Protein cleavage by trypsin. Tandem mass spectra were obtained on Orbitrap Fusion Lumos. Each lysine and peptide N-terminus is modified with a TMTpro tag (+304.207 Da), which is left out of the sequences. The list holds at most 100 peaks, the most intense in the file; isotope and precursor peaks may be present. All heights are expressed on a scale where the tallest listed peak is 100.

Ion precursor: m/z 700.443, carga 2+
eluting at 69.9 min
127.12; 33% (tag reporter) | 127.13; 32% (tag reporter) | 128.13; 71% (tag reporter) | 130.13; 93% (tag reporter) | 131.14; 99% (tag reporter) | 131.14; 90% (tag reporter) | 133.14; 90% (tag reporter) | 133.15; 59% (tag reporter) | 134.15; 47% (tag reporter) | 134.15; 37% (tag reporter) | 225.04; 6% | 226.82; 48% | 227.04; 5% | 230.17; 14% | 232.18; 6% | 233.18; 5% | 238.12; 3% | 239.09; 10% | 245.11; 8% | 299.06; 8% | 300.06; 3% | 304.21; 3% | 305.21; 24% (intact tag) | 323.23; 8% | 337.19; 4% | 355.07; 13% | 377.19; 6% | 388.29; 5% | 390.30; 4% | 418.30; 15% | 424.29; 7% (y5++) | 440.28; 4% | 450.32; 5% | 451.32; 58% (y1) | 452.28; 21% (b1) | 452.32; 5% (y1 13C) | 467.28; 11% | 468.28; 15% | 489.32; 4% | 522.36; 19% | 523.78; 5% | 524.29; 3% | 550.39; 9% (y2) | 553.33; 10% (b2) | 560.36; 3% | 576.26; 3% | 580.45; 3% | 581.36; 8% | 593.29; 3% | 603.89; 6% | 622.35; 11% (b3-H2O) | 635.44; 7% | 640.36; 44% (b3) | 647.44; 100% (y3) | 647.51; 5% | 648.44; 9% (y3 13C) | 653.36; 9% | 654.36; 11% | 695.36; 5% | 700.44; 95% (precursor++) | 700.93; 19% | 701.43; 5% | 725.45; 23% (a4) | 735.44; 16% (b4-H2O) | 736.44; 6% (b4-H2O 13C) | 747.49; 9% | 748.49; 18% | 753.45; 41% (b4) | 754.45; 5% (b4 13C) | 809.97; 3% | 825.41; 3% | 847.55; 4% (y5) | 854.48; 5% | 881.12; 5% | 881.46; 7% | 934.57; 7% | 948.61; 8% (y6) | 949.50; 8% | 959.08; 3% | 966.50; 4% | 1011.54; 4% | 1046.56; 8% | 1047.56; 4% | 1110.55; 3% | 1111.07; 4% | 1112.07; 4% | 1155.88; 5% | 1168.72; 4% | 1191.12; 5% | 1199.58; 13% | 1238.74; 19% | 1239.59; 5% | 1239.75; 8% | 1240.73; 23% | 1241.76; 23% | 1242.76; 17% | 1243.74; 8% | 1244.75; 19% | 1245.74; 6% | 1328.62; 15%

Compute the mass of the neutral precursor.
Taking the proton mass 1.00728 off the m/z and then multiplying by 2 gives 1398.871 Da.

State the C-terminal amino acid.
K (lysine).

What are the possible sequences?
FTSIPVK [0.95]

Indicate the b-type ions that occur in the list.
b1, b2, b3 and b4.

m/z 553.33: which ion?
It is b2 at m/z 553.33: the first 2 residues (FT), charge 1+.

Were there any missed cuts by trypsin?
Zero missed sites.

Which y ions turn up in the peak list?
y1, y2, y3, y5 and y6.